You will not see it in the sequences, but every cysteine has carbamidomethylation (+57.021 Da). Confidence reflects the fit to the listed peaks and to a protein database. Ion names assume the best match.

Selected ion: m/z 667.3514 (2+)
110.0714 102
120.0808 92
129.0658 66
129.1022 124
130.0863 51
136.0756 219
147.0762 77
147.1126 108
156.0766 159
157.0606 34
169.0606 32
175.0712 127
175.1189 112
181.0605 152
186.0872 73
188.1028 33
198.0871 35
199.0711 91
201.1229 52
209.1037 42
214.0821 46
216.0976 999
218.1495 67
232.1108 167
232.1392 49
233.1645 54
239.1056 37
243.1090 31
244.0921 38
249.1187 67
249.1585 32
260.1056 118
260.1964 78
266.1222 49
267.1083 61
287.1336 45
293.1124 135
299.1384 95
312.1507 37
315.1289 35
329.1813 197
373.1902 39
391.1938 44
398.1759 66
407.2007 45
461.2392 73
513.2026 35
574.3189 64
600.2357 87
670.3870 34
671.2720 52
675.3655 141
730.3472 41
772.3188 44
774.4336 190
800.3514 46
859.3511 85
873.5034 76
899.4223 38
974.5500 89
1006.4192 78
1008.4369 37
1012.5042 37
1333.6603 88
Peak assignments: 147.1126 [y1] | 218.1495 [y2] | 461.2392 [y4] | 574.3189 [y5] | 675.3655 [y6] | 774.4336 [y7] | 873.5034 [y8] | 974.5500 [y9] | 175.0712 [b2] | 129.1022 [y1-H2O] | 130.0863 [y1-NH3] | 201.1229 [y2-NH3] | 329.1813 [y3-H2O] | 157.0606 [b2-H2O] | 214.0821 [b3-H2O] | 147.0762 [a2] | 287.1336 [int GQT] | 315.1289 [int NEA]
Proposed sequence: SSGQTVVTLNEAK
Confidence: 0.99
Lower-ranked matches: -
Modifications: none | Calculated mass: 1332.6885 Da | Precursor error: -0.2 ppm | Backbone bonds with an ion: 9 of 12 | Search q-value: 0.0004 | Stretches of unproven order: G3-Q4, N10-E11

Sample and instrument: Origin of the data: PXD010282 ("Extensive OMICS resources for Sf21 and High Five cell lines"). Organisms in this study: Spodoptera frugiperda and Trichoplusia ni. Protease: trypsin. Fragment peaks have been charge-reduced to 1+ wherever their charge could be determined.